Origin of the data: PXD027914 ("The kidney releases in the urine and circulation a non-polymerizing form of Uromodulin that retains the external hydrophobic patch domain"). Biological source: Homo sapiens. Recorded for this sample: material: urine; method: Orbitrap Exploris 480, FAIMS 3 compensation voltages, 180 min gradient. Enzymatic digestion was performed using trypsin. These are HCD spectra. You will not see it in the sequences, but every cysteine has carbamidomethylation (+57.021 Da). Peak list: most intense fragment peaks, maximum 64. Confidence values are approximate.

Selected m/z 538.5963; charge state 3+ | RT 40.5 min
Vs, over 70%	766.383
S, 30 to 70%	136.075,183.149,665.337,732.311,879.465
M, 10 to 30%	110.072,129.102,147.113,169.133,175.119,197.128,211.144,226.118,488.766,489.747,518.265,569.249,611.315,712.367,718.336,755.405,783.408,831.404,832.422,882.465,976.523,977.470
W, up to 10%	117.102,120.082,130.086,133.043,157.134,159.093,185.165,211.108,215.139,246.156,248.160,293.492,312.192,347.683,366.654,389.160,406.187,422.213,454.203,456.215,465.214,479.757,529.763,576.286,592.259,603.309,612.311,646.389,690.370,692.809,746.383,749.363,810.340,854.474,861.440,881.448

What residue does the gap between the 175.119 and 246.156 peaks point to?
The peaks are 71.037 apart, matching alanine (A) with residue mass 71.037.

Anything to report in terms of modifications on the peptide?
None to report.

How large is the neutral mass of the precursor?
Taking the proton mass 1.00728 off the m/z and then multiplying by 3 gives 1612.767 Da.

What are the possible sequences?
LRPEDTAVYYCAR
Conf.: 99%

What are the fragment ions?
y1+ = 175.119; y2+ = 246.156; y3+ = 406.187; y4+ = 569.249; y5+ = 732.311; y5++ = 366.654; b5+ = 611.315; b6+ = 712.367; b7+ = 783.408; b8+ = 882.465; y3-NH3+ = 389.160; b6-H2O++ = 347.683; b7-NH3+ = 766.383; a7+ = 755.405; a8+ = 854.474; imm C(cam) = 133.043; imm Y = 136.075